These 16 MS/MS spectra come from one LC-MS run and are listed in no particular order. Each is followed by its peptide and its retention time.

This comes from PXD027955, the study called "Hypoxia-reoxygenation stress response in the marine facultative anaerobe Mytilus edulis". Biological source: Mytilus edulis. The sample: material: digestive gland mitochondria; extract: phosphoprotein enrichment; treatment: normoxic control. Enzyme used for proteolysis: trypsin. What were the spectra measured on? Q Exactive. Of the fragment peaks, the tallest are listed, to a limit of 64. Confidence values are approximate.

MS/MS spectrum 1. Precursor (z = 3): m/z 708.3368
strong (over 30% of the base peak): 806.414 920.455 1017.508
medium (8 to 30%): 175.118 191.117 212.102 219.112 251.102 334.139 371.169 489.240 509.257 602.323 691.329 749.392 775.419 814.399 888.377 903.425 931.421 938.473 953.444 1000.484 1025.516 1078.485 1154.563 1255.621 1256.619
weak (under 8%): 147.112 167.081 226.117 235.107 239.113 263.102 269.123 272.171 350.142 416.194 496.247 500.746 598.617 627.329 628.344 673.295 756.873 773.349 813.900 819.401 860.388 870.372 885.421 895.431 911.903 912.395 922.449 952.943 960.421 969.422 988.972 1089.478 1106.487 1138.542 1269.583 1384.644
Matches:
- FADYNKETHPNGFLANER (prob. 99%)
Peak labels: 175.12 [y_1]; 191.12 [a_2]; 212.10 [int(PN)]; 219.11 [b_2]; 239.11 [int(TH)]; 269.12 [int(PNG)]; 334.14 [b_3]; 416.19 [int(PNGF)]; 489.24 [y_4]; 496.25 [int(KETH)]; 500.75 [y_9-NH3(2+)]; 509.26 [y_9(2+)]; 602.32 [y_5]; 749.39 [y_6]; 756.87 [y_13(2+)]; 806.41 [y_7]; 813.90 [y_14(2+)]; 814.40 [y_14(2+) isotope]; 895.43 [y_15(2+)]; 903.43 [y_8-NH3]; 920.46 [y_8]; 952.94 [y_16(2+)]; 953.44 [y_16(2+) isotope]; 969.42 [b_8]; 1000.48 [y_9-NH3]; 1017.51 [y_9]; 1078.49 [a_9]; 1106.49 [b_9]; 1154.56 [y_10]; 1255.62 [y_11]; 1256.62 [y_11 isotope]; 1384.64 [y_12]
Eluted at 60.4 min

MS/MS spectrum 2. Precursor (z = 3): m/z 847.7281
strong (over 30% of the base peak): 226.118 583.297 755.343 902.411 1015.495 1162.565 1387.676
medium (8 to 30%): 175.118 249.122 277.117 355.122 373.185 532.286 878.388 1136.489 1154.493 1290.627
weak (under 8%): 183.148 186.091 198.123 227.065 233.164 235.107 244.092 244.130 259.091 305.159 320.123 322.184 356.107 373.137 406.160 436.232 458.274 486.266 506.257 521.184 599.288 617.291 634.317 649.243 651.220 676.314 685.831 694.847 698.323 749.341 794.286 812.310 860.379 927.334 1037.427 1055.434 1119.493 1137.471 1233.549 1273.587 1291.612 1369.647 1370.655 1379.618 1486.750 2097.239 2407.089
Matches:
- FEEDQYDKVPQFIFGDFNFR (prob. 99%)
Peak labels: 175.12 [y_1]; 198.12 [int(PQ-CO)]; 226.12 [int(PQ)]; 244.09 [int(DQ)]; 244.13 [int(DK)]; 249.12 [a_2]; 259.09 [int(EE)]; 277.12 [b_2]; 305.16 [y_2-NH3]; 320.12 [int(FGD)]; 322.18 [y_2]; 355.12 [int(EDQ-H2O)]; 373.14 [int(EDQ)]; 373.19 [int(PQF)]; 406.16 [b_3]; 436.23 [y_3]; 486.27 [int(PQFI)]; 506.26 [int(YDKV)]; 521.18 [b_4]; 583.30 [y_4]; 649.24 [b_5]; 685.83 [y_11-NH3(2+)]; 698.32 [y_5]; 755.34 [y_6]; 794.29 [b_6-H2O]; 812.31 [b_6]; 902.41 [y_7]; 927.33 [b_7]; 1015.50 [y_8]; 1037.43 [b_8-H2O]; 1055.43 [b_8]; 1136.49 [b_9-H2O]; 1137.47 [b_9-NH3]; 1154.49 [b_9]; 1162.57 [y_9]; 1233.55 [b_10-H2O]; 1273.59 [y_10-NH3]; 1290.63 [y_10]; 1369.65 [y_11-H2O]; 1370.66 [y_11-NH3]; 1379.62 [b_11]; 1387.68 [y_11]; 1486.75 [y_12]
Eluted at 145.8 min

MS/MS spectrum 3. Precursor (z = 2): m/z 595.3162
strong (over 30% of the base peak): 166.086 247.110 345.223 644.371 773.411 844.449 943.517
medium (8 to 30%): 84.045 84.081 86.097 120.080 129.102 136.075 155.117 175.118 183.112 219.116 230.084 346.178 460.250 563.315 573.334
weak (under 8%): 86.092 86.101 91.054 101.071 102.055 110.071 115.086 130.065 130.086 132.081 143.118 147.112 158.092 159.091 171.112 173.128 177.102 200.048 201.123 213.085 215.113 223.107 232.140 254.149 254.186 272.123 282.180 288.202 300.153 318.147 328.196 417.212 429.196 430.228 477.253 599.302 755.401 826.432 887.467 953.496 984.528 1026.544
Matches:
- VM(ox)VAEALDIGR (prob. 99%)
Peak labels: 84.05 [imm. E-H2O]; 86.10 [imm. L/I]; 102.06 [imm. E]; 143.12 [int(VA-CO)]; 158.09 [y_1-NH3]; 171.11 [int(VA)]; 175.12 [y_1]; 183.11 [b_2-CH4SO]; 215.11 [y_2-NH3]; 219.12 [a_2]; 232.14 [y_2]; 247.11 [b_2]; 272.12 [int(AEA)]; 282.18 [b_3-CH4SO]; 300.15 [int(VAE)]; 318.15 [int(M(ox)VA)]; 328.20 [y_3-NH3]; 345.22 [y_3]; 346.18 [b_3]; 417.21 [b_4]; 429.20 [int(EALD)]; 460.25 [y_4]; 563.32 [parent-CH4SO(2+)]; 573.33 [y_5]; 644.37 [y_6]; 755.40 [y_7-H2O]; 773.41 [y_7]; 826.43 [y_8-H2O]; 844.45 [y_8]; 943.52 [y_9]
Eluted at 79.6 min

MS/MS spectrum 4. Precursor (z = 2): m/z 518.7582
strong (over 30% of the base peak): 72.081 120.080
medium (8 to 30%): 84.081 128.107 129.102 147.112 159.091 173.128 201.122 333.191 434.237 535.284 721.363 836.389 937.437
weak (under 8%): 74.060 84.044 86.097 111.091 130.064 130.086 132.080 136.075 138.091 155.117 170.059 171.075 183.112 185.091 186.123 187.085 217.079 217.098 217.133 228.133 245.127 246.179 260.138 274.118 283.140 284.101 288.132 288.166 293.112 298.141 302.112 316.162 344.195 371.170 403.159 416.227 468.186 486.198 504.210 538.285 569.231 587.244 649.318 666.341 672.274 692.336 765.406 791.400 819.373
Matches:
- VTDWTTWK (prob. 99%)
Peak labels: 72.08 [imm. V]; 74.06 [imm. T]; 84.08 [imm. K-NH3]; 129.10 [y_1-H2O]; 130.09 [y_1-NH3]; 147.11 [y_1]; 159.09 [imm. W]; 173.13 [a_2]; 183.11 [b_2-H2O]; 201.12 [b_2]; 217.08 [int(TD)]; 260.14 [int(WT-CO)]; 274.12 [int(DW-CO)]; 288.13 [int(WT)]; 298.14 [b_3-H2O]; 302.11 [int(DW)]; 316.16 [y_2-NH3]; 333.19 [y_2]; 403.16 [int(TDW)]; 416.23 [y_3-H2O]; 434.24 [y_3]; 535.28 [y_4]; 721.36 [y_5]; 836.39 [y_6]; 937.44 [y_7]
Likely interfering peptide: FDGKPFVVQYEVK, charge 3, m/z 519.28; its peaks: 246.18 [y_2]; 538.29 [y_4]; 666.34 [y_5]; 692.34 [b_6]; 765.41 [y_6]; 791.40 [b_7]
Eluted at 80.4 min

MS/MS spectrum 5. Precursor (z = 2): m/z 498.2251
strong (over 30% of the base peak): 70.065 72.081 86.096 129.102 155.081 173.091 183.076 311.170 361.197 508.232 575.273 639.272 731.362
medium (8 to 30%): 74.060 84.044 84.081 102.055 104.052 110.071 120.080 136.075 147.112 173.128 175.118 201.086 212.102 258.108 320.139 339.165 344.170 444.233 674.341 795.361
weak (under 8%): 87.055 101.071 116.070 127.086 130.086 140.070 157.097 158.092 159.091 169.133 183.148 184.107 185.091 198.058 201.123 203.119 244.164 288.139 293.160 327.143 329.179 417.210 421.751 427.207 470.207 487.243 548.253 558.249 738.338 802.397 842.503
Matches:
- EAGVMM(ox)WR (prob. 99%)
Peak labels: 72.08 [imm. V]; 84.04 [imm. E-H2O]; 102.06 [a_1]; 104.05 [imm. M]; 158.09 [y_1-NH3]; 159.09 [imm. W]; 173.09 [a_2]; 175.12 [y_1]; 183.08 [b_2-H2O]; 201.09 [b_2]; 258.11 [b_3]; 288.14 [y_4-CH4SO(2+)]; 320.14 [y_4(2+)]; 339.17 [b_4-H2O]; 344.17 [y_2-NH3]; 361.20 [y_2]; 444.23 [y_3-CH4SO]; 470.21 [b_5-H2O]; 508.23 [y_3]; 575.27 [y_4-CH4SO]; 639.27 [y_4]; 674.34 [y_5-CH4SO]; 731.36 [y_6-CH4SO]; 738.34 [y_5]; 795.36 [y_6]; 802.40 [y_7-CH4SO]
Eluted at 64.2 min

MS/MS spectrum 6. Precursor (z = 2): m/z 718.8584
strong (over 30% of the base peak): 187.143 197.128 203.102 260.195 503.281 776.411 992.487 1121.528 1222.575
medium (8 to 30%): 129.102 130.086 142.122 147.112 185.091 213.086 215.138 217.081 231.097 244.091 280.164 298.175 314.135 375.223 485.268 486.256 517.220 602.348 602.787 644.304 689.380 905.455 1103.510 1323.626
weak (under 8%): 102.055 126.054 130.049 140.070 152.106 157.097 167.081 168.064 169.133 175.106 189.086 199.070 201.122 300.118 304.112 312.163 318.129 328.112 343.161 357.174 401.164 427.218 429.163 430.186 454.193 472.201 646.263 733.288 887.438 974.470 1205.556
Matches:
- ITTESESSVQDLK (prob. 99%)
Peak labels: 102.06 [imm. E]; 129.10 [y_1-H2O]; 130.09 [y_1-NH3]; 147.11 [y_1]; 175.11 [int(TT-CO)]; 185.09 [int(TT-H2O)]; 187.14 [a_2]; 189.09 [int(ES-CO)]; 197.13 [b_2-H2O]; 199.07 [int(ES-H2O)]; 203.10 [int(TT)]; 213.09 [int(TE-H2O)]; 215.14 [b_2]; 217.08 [int(ES)]; 231.10 [int(TE)]; 244.09 [int(QD)]; 260.20 [y_2]; 298.18 [b_3-H2O]; 300.12 [int(TES-H2O)]; 304.11 [int(SES)]; 318.13 [int(TES)]; 343.16 [int(VQD)]; 357.17 [int(QDL)]; 375.22 [y_3]; 427.22 [b_4-H2O]; 485.27 [y_4-H2O]; 486.26 [y_4-NH3]; 503.28 [y_4]; 602.35 [y_5]; 602.79 [y_11-H2O(2+)]; 689.38 [y_6]; 776.41 [y_7]; 887.44 [y_8-H2O]; 905.46 [y_8]; 974.47 [y_9-H2O]; 992.49 [y_9]; 1103.51 [y_10-H2O]; 1121.53 [y_10]; 1205.56 [y_11-NH3]; 1222.58 [y_11]; 1323.63 [y_12]
Eluted at 48.8 min

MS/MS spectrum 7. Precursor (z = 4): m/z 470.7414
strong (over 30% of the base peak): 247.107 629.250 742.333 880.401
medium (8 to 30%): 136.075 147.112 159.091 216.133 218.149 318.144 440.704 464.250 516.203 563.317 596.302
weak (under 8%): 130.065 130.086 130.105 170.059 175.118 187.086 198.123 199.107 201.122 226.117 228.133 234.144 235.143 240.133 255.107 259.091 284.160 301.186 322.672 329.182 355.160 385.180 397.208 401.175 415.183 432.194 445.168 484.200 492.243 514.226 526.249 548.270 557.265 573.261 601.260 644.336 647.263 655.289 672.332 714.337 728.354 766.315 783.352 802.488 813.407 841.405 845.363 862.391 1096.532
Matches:
- VKEEWISKPQEEYSK (prob. 99%)
Peak labels: 130.09 [y_1-NH3]; 136.08 [imm. Y]; 147.11 [y_1]; 159.09 [imm. W]; 199.11 [y_3(2+)]; 216.13 [y_2-H2O]; 234.14 [y_2]; 355.16 [int(PQE)]; 397.21 [y_3]; 432.19 [y_7-NH3(2+)]; 440.70 [y_7(2+)]; 445.17 [int(EEW)]; 484.20 [int(PQEE)]; 526.25 [y_4]; 548.27 [y_9(2+)]; 573.26 [int(KEEW)]; 596.30 [y_10-NH3(2+)]; 644.34 [a_5]; 647.26 [int(PQEEY)]; 655.29 [y_5]; 672.33 [b_5]; 766.32 [y_6-NH3]; 783.35 [y_6]; 862.39 [y_7-H2O]; 880.40 [y_7]
Eluted at 49.9 min

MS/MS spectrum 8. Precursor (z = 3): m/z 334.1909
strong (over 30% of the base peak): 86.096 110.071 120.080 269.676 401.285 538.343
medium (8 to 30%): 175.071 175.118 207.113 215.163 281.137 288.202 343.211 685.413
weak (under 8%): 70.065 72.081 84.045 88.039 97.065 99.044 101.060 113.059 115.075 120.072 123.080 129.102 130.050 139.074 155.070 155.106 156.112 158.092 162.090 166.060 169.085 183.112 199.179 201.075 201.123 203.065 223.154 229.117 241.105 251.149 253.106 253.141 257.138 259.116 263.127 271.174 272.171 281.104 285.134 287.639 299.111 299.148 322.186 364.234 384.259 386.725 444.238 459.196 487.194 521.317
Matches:
- LDSFHIIR (prob. 99%)
Peak labels: 86.10 [imm. L/I]; 88.04 [imm. D]; 110.07 [imm. H]; 120.08 [imm. F]; 158.09 [y_1-NH3]; 175.07 [int(DS-CO)]; 175.12 [y_1]; 201.12 [a_2]; 203.07 [int(DS)]; 223.15 [int(HI-CO)]; 229.12 [b_2]; 251.15 [int(HI)]; 257.14 [int(FH-CO)]; 269.68 [y_4(2+)]; 271.17 [y_2-NH3]; 285.13 [int(FH)]; 288.20 [y_2]; 343.21 [y_5(2+)]; 364.23 [int(HII)]; 384.26 [y_3-NH3]; 386.73 [y_6(2+)]; 401.29 [y_3]; 444.24 [y_7(2+)]; 487.19 [int(DSFH)]; 521.32 [y_4-NH3]; 538.34 [y_4]; 685.41 [y_5]
Eluted at 65.5 min

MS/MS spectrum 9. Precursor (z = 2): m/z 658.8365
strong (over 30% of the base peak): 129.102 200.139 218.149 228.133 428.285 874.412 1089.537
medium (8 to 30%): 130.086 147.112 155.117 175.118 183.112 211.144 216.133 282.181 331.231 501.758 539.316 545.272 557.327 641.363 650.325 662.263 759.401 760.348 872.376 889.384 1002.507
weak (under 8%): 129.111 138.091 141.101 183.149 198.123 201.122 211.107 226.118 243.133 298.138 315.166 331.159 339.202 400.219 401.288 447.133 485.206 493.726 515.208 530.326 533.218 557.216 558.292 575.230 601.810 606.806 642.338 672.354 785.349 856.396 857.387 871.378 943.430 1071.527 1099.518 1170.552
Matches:
- NLSKDSDEPLAK (prob. 99%)
Peak labels: 129.10 [y_1-H2O]; 130.09 [y_1-NH3]; 147.11 [y_1]; 183.15 [int(PL-CO)]; 198.12 [int(SK-H2O)]; 200.14 [a_2]; 201.12 [y_2-NH3]; 211.11 [b_2-NH3]; 211.14 [int(PL)]; 216.13 [int(SK)]; 218.15 [y_2]; 228.13 [b_2]; 282.18 [int(PLA)]; 298.14 [b_3-NH3]; 315.17 [b_3]; 331.16 [int(SKD)]; 331.23 [y_3]; 428.29 [y_4]; 447.13 [int(DSDE)]; 485.21 [b_9-NH3(2+)]; 493.73 [b_9(2+)]; 501.76 [y_9(2+)]; 539.32 [y_5-H2O]; 545.27 [y_10(2+)]; 557.33 [y_5]; 558.29 [b_5]; 601.81 [y_11(2+)]; 650.33 [parent-NH3(2+)]; 672.35 [y_6]; 760.35 [b_7]; 856.40 [y_8-H2O]; 857.39 [y_8-NH3]; 871.38 [b_8-H2O]; 874.41 [y_8]; 889.38 [b_8]; 1002.51 [y_9]; 1071.53 [y_10-H2O]; 1089.54 [y_10]; 1099.52 [b_10]; 1170.55 [b_11]
Eluted at 27.3 min

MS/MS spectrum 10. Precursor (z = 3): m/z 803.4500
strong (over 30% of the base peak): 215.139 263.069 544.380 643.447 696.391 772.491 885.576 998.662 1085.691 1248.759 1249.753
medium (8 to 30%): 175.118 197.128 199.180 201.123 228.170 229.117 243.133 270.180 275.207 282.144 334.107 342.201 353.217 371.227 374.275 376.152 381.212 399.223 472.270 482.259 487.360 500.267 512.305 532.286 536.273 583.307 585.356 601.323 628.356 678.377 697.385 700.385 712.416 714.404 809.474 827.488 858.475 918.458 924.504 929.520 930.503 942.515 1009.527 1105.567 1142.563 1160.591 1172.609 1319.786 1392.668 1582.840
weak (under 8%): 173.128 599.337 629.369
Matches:
- EIKETLIDM(ox)AYSLIEVGLVKK (prob. 99%)
Peak labels: 173.13 [int(SL-CO)]; 201.12 [int(SL)]; 215.14 [a_2]; 228.17 [int(VK)]; 229.12 [int(ID)]; 243.13 [b_2]; 263.07 [int(DM(ox))]; 270.18 [int(VGL)]; 275.21 [y_2]; 334.11 [int(DM(ox)A)]; 342.20 [int(LID)]; 353.22 [b_3-H2O]; 371.23 [b_3]; 374.28 [y_3]; 376.15 [int(IDM(ox))]; 399.22 [int(IEVG)]; 482.26 [b_4-H2O]; 487.36 [y_4]; 500.27 [b_4]; 536.27 [b_9-H2O(2+)]; 544.38 [y_5]; 583.31 [b_5-H2O]; 601.32 [b_5]; 643.45 [y_6]; 696.39 [b_6-H2O]; 697.39 [b_6-NH3]; 714.40 [b_6]; 772.49 [y_7]; 809.47 [b_7-H2O]; 827.49 [b_7]; 885.58 [y_8]; 924.50 [b_8-H2O]; 942.52 [b_8]; 998.66 [y_9]; 1009.53 [b_18-NH3(2+)]; 1085.69 [y_10]; 1142.56 [b_10-H2O]; 1160.59 [b_10]; 1248.76 [y_11]; 1249.75 [y_11 isotope]; 1319.79 [y_12]; 1392.67 [b_12-H2O]
Eluted at 145.3 min

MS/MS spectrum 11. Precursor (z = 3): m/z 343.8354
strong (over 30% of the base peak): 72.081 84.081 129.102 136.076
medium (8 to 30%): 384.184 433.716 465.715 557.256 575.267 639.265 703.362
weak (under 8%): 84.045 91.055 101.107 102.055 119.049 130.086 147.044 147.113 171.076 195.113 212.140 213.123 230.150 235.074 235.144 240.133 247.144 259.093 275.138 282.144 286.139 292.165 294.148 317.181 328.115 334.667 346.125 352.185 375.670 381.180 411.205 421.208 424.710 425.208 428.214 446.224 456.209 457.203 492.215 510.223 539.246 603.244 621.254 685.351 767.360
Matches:
- VYKEESM(ox)K (prob. 99%)
Peak labels: 72.08 [imm. V]; 84.05 [imm. E-H2O]; 84.08 [imm. K-NH3]; 101.11 [imm. K]; 102.06 [imm. E]; 129.10 [y_1-H2O]; 130.09 [y_1-NH3]; 136.08 [imm. Y]; 147.11 [y_1]; 230.15 [y_2-CH4SO]; 235.07 [int(SM(ox))]; 235.14 [a_2]; 259.09 [int(EE)]; 292.17 [int(YK)]; 294.15 [y_2]; 317.18 [y_3-CH4SO]; 328.12 [int(EES-H2O)]; 346.13 [int(EES)]; 352.19 [y_6-CH4SO(2+)]; 375.67 [y_6-NH3(2+)]; 381.18 [y_3]; 384.18 [y_6(2+)]; 421.21 [int(YKE)]; 433.72 [y_7-CH4SO(2+)]; 446.22 [y_4-CH4SO]; 457.20 [y_7-NH3(2+)]; 465.72 [y_7(2+)]; 492.22 [y_4-H2O]; 510.22 [y_4]; 575.27 [y_5-CH4SO]; 621.25 [y_5-H2O]; 639.27 [y_5]; 703.36 [y_6-CH4SO]; 767.36 [y_6]
Eluted at 7.3 min

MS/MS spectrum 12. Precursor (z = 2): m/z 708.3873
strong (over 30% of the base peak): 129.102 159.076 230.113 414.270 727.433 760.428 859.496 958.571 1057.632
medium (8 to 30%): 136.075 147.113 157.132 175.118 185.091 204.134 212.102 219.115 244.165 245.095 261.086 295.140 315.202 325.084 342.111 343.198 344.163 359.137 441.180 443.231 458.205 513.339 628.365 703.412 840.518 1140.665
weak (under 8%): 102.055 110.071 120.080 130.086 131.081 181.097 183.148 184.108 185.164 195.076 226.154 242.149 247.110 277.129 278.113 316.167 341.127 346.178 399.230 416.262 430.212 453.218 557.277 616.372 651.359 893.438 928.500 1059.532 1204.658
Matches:
- NPM(ox)VVVGSSILQR (prob. 99%)
Peak labels: 175.12 [y_1]; 184.11 [a_2]; 195.08 [b_2-NH3]; 212.10 [b_2]; 219.12 [int(M(ox)V-CO)]; 242.15 [int(LQ)]; 245.10 [int(PM(ox))]; 247.11 [int(M(ox)V)]; 295.14 [b_3-CH4SO]; 341.13 [b_3-H2O]; 342.11 [b_3-NH3]; 343.20 [y_6-H2O(2+)]; 344.16 [int(PM(ox)V)]; 346.18 [int(M(ox)VV)]; 359.14 [b_3]; 399.23 [y_3-NH3]; 416.26 [y_3]; 430.21 [a_4]; 441.18 [b_4-NH3]; 443.23 [int(PM(ox)VV)]; 458.21 [b_4]; 557.28 [b_5]; 616.37 [y_5]; 651.36 [y_12(2+)]; 703.41 [y_6]; 760.43 [y_7]; 859.50 [y_8]; 958.57 [y_9]; 1057.63 [y_10]; 1140.67 [y_11-CH4SO]; 1204.66 [y_11]
Eluted at 73.0 min

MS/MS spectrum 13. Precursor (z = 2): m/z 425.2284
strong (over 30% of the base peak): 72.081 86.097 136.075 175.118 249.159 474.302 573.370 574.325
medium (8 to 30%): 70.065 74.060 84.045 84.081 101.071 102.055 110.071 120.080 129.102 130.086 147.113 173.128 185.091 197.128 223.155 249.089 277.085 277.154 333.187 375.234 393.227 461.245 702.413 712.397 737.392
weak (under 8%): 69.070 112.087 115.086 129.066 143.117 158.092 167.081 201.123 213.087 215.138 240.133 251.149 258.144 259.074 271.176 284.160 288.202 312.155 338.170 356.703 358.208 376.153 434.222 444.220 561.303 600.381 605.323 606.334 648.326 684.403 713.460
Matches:
- M(ox)EVVSIR (prob. 99%)
Peak labels: 72.08 [imm. V]; 84.05 [imm. E-H2O]; 86.10 [imm. L/I]; 102.06 [imm. E]; 112.09 [imm. R-NH3]; 158.09 [y_1-NH3]; 175.12 [y_1]; 213.09 [b_2-CH4SO]; 249.09 [a_2]; 259.07 [b_2-H2O]; 271.18 [y_2-NH3]; 277.09 [b_2]; 288.20 [y_2]; 312.16 [b_3-CH4SO]; 358.21 [y_3-NH3]; 375.23 [y_3]; 376.15 [b_3]; 393.23 [parent-CH4SO(2+)]; 474.30 [y_4]; 573.37 [y_5]; 684.40 [y_6-H2O]; 702.41 [y_6]
Eluted at 38.0 min

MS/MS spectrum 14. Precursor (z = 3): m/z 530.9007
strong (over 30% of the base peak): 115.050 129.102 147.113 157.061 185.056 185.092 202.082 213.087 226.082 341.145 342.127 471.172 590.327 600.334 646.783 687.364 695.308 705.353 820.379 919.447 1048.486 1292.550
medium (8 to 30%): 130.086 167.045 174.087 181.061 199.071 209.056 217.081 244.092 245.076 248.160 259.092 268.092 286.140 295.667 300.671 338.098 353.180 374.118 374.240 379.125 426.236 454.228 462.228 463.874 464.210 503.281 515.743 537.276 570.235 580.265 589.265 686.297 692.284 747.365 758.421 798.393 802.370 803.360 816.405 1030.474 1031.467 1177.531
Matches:
- SNPDEEVDDGRETK (prob. 99%)
Peak labels: 129.10 [y_1-H2O]; 130.09 [y_1-NH3]; 147.11 [y_1]; 174.09 [a_2]; 185.06 [b_2-NH3]; 185.09 [int(PD-CO)]; 202.08 [b_2]; 213.09 [int(PD)]; 217.08 [int(DE-CO)]; 245.08 [int(DE)]; 248.16 [y_2]; 259.09 [int(EE)]; 295.67 [y_5(2+)]; 342.13 [int(PDE)]; 353.18 [y_6(2+)]; 374.12 [int(DEE)]; 463.87 [y_12(3+)]; 464.21 [y_12(3+) isotope]; 471.17 [int(PDEE)]; 515.74 [y_9-H2O(2+)]; 570.24 [int(PDEEV)]; 580.27 [y_10-H2O(2+)]; 589.27 [y_10(2+)]; 590.33 [y_5]; 646.78 [y_11(2+)]; 686.30 [y_12-H2O(2+)]; 695.31 [y_12(2+)]; 705.35 [y_6]; 802.37 [y_7-H2O]; 820.38 [y_7]; 919.45 [y_8]; 1030.47 [y_9-H2O]; 1031.47 [y_9-NH3]; 1048.49 [y_9]; 1177.53 [y_10]; 1292.55 [y_11]
Likely interfering peptide: ENESPENIK, charge 2, m/z 530.25; its peaks: 244.09 [b_2]; 374.24 [y_3]; 503.28 [y_4]; 600.33 [y_5]; 687.36 [y_6]; 816.41 [y_7]
Eluted at 23.5 min

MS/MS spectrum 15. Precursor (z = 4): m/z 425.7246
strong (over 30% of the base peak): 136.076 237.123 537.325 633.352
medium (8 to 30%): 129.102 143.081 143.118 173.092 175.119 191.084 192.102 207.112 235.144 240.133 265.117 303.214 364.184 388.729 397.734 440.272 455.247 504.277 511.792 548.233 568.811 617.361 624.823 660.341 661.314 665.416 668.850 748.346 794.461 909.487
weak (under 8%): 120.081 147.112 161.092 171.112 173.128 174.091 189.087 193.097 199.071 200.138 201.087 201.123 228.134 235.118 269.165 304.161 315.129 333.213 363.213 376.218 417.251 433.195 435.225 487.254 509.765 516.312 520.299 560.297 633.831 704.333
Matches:
- TYVAENLDEKPHKR (prob. 99%)
Peak labels: 136.08 [imm. Y]; 143.12 [int(VA-CO)]; 171.11 [int(VA)]; 173.09 [int(AE-CO)]; 175.12 [y_1]; 200.14 [int(NL-CO)]; 201.09 [int(AE)]; 228.13 [int(NL)]; 235.12 [int(PH)]; 237.12 [a_2]; 265.12 [b_2]; 269.17 [y_4(2+)]; 303.21 [y_2]; 315.13 [int(AEN)]; 333.21 [y_5(2+)]; 363.21 [int(KPH)]; 364.18 [b_3]; 388.73 [y_6-H2O(2+)]; 397.73 [y_6(2+)]; 435.23 [b_4]; 440.27 [y_3]; 455.25 [y_7(2+)]; 511.79 [y_8(2+)]; 520.30 [y_4-NH3]; 537.33 [y_4]; 560.30 [y_9-NH3(2+)]; 568.81 [y_9(2+)]; 624.82 [y_10-NH3(2+)]; 660.34 [y_11-NH3(2+)]; 665.42 [y_5]; 668.85 [y_11(2+)]; 794.46 [y_6]; 909.49 [y_7]
Eluted at 20.2 min

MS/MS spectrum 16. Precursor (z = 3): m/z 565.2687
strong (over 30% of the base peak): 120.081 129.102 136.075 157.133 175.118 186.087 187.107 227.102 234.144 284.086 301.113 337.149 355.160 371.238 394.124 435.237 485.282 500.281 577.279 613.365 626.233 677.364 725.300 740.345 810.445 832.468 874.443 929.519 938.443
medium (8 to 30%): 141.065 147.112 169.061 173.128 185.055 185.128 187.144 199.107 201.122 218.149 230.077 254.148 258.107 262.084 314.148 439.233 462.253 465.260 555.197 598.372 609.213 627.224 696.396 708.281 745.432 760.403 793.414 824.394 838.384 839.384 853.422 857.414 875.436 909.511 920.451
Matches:
- ANDVEGAVNM(ox)LELM(ox)R (prob. 99%)
Peak labels: 169.06 [b_2-NH3]; 175.12 [y_1]; 186.09 [b_2]; 284.09 [b_3-NH3]; 301.11 [b_3]; 371.24 [y_3-CH4SO]; 435.24 [y_3]; 500.28 [y_4-CH4SO]; 613.37 [y_5-CH4SO]; 677.36 [y_5]; 760.40 [y_6-CH4SO]; 824.39 [y_6]; 874.44 [y_7-CH4SO]; 938.44 [y_7]
Likely interfering peptide: DNGMHAVIIYDDLSK, charge 3, m/z 564.28; its peaks: 147.11 [y_1]; 230.08 [b_2]; 234.14 [y_2]; 462.25 [y_4]; 555.20 [b_5]; 577.28 [y_5]; 626.23 [b_6]; 725.30 [b_7]; 740.35 [y_6]; 838.38 [b_8]; 853.42 [y_7]
Eluted at 93.5 min